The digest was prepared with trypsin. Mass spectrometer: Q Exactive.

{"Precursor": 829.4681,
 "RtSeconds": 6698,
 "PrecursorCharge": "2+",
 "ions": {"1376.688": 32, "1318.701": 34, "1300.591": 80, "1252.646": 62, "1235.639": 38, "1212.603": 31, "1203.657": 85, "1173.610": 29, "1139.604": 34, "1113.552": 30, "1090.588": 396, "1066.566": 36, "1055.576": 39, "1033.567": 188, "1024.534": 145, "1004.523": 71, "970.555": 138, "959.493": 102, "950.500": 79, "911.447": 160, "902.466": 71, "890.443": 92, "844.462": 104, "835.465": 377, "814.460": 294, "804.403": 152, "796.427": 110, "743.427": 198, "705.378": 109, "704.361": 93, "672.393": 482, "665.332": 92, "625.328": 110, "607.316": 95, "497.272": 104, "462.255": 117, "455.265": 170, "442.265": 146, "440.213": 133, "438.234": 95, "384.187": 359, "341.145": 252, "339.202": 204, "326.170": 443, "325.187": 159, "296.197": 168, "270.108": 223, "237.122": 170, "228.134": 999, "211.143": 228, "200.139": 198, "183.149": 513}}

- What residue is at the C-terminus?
  Leucine or isoleucine, i.e. L/I.

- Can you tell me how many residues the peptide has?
  15 residues long.

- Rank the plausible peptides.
  INLNLGPTPIQIHDL (prob. 99%)

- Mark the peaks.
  {"200.139": "a2", "228.134": "b2", "339.202": "int. PIQ", "384.187": "y3", "438.234": "b4-NH3", "455.265": "b4", "497.272": "y4", "607.316": "y5-H2O", "625.328": "y5", "835.465": "y7", "1033.567": "y9", "1090.588": "y10"}

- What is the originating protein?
  Complement C3 (LOC106595495, A0A1S3QRL5), residues 483 to 497; the same sequence is also encoded elsewhere (other genes: 3).

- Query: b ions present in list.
  b2 and b4.

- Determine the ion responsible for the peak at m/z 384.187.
  The peak at m/z 384.187 comes from y3, that is, the last 3 residues (HDL), charge 1+.

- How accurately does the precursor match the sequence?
  Referenced to the computed m/z of 829.4672, the error is +1.0 ppm.